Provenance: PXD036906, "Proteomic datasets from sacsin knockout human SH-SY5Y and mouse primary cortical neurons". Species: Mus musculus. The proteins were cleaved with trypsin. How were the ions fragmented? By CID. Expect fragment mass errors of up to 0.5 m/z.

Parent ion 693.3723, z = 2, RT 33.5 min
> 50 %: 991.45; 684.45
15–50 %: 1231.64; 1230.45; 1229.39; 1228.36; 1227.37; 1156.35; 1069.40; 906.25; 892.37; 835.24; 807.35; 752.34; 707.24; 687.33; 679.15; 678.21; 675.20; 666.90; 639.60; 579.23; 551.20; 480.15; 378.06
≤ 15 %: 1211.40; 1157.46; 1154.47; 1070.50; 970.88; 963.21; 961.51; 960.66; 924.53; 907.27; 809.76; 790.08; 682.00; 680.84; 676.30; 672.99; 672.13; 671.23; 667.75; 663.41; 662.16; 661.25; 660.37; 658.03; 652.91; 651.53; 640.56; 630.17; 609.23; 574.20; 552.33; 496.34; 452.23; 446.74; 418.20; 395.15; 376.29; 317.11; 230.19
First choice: [+229.1629]-SYVQQGVYGR, firm, 99%
Modifications: a TMT 6/10/11-plex tag on the N-terminus | Molecular formula: C59[13C]4H97N16[15N]O18 | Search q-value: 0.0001 | Protein's organism: Mus musculus | Neutral mass: 1384.730 Da | Order taken from the database: none
Fragment matches: b1 at 317.11, y3-NH3 at 378.06, y3 at 395.15, a2 at 452.23, b2 at 480.15, y5 or a3 at 551.20, b3 at 579.23, y6-H2O at 661.25, y6 at 679.15, parent-H2O++ at 684.45, b4 at 707.24, y7 at 807.35, b5 at 835.24, b6 at 892.37, y8 at 906.25, y8 iso1 at 907.27, b7 at 991.45, y9 at 1069.40, y9 iso1 at 1070.50, b8 at 1154.47, b9 at 1211.40